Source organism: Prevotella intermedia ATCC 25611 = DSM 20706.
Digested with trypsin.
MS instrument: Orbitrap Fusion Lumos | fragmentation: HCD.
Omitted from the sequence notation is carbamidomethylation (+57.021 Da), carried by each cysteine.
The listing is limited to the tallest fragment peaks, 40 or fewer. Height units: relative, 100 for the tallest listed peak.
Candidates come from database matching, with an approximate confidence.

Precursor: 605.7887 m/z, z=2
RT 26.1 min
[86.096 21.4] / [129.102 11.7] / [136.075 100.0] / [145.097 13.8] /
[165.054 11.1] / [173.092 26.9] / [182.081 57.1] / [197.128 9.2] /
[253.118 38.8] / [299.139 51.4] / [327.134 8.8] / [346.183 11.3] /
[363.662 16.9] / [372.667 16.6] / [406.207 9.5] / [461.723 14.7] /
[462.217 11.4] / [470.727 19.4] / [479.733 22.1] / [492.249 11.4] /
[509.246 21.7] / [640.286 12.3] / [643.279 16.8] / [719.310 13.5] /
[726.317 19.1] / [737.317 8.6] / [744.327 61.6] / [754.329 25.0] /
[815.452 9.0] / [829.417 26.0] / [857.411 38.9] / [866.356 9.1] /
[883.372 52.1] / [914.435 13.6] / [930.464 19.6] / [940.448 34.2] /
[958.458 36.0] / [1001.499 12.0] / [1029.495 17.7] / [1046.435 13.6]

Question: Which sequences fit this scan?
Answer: EREGGNTLTAY (0.99)

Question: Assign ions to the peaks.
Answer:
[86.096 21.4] immonium L/I / [129.102 11.7] ? / [136.075 100.0] immonium Y / [145.097 13.8] int(TA-CO) /
[165.054 11.1] ? / [173.092 26.9] int(TA) / [182.081 57.1] y1+ / [197.128 9.2] ? /
[253.118 38.8] y2+ / [299.139 51.4] ? / [327.134 8.8] ? / [346.183 11.3] ? /
[363.662 16.9] b7-H2O++ / [372.667 16.6] b7++ / [406.207 9.5] ? / [461.723 14.7] ? /
[462.217 11.4] ? / [470.727 19.4] b9-H2O++ / [479.733 22.1] b9++ / [492.249 11.4] ? /
[509.246 21.7] ? / [640.286 12.3] ? / [643.279 16.8] b6+ / [719.310 13.5] ? /
[726.317 19.1] b7-H2O+ / [737.317 8.6] ? / [744.327 61.6] b7+ / [754.329 25.0] ? /
[815.452 9.0] ? / [829.417 26.0] a8+ / [857.411 38.9] b8+ / [866.356 9.1] ? /
[883.372 52.1] ? / [914.435 13.6] ? / [930.464 19.6] a9+ / [940.448 34.2] b9-H2O+ /
[958.458 36.0] b9+ / [1001.499 12.0] a10+ / [1029.495 17.7] b10+ / [1046.435 13.6] ?

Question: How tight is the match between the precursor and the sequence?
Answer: Compared with the calculated m/z (605.7886), the error amounts to +0.2 ppm.

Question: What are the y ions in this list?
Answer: y1 and y2.

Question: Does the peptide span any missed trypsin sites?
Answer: Missed cleavages: 1; C-terminal to R2.